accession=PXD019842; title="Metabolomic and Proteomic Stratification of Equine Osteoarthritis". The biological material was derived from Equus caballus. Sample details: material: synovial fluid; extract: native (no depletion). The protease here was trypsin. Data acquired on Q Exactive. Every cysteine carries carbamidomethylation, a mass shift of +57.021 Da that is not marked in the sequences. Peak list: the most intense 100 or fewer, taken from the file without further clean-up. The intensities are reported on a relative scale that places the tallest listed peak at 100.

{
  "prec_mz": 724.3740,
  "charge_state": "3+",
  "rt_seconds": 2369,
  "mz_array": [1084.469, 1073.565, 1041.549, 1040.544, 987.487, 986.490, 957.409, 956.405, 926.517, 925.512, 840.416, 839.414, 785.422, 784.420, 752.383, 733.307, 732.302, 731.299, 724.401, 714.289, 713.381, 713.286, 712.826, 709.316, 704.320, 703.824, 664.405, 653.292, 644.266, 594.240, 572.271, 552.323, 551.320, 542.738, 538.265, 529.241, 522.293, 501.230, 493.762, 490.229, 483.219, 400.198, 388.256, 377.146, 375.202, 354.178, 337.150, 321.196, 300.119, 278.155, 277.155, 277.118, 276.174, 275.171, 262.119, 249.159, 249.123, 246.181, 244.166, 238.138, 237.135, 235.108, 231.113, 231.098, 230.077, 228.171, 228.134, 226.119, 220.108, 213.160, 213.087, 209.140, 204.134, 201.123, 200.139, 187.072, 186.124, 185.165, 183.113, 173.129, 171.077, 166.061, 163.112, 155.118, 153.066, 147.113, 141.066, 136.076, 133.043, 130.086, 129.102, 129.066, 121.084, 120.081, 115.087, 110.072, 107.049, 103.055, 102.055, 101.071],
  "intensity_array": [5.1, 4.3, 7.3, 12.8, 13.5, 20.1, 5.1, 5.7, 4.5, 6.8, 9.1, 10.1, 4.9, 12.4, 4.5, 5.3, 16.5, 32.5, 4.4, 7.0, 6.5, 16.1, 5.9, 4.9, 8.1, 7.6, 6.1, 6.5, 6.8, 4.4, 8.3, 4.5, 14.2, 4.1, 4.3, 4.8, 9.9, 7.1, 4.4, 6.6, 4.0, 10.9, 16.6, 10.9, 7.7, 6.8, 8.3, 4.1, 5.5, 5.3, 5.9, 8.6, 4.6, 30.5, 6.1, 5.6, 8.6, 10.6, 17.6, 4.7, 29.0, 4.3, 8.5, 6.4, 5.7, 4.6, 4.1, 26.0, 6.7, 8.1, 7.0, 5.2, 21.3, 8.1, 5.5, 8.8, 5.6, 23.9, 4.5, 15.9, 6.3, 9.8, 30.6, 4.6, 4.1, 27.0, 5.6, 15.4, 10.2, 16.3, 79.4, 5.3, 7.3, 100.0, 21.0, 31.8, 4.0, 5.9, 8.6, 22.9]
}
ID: IVKGEADAM[+15.9949]SLDGGFIYIAGK
ID confidence: very strong, 99%
Modifications: oxidation on M9
Mass error: +1.0 ppm
Explained intensity: 42%
Backbone bonds with an ion: 11 of 20
From protein: Serotransferrin (TF, P27425)
Protein positions: 402-422
Taxon: Equus caballus
Observed mass: 2170.100 Da
Residues the ladder does not order: I1-V2, K3-D7, M9-L11, G13-F15
Peak labels: y1 at 147.113; y2 at 204.134; y3 at 275.171; y4 at 388.256; y5 at 551.320; y6 at 664.405; y9 at 925.512; y10 at 1040.544; b2 at 213.160; b7 at 713.381; b8 at 784.420; y1-H2O at 129.102; y1-NH3 at 130.086; y2-H2O at 186.124; b10-NH3²⁺ at 501.230; a2 at 185.165; internal-DGG at 230.077; internal-GGF at 262.119; internal-GGFI at 375.202; internal-DGGF at 377.146; Imm-E at 102.055; Imm-F at 120.081; Imm-Y at 136.076; Imm-F iso1 at 121.084; y3 iso1 at 276.174; y5 iso1 at 552.323; b8 iso1 at 785.422; y9 iso1 at 926.517; y10 iso1 at 1041.549
Further peaks fit a co-eluting peptide: VHYEDSPQQVFSTEFEVK (3+, m/z 723.68): b2 at 237.135; y2 at 246.181; b3 at 400.198; y4 at 522.293; b4 at 529.241; b5 at 644.266; b6 at 731.299; y6 at 752.383; y7 at 839.414; b8 at 956.405; b9 at 1084.469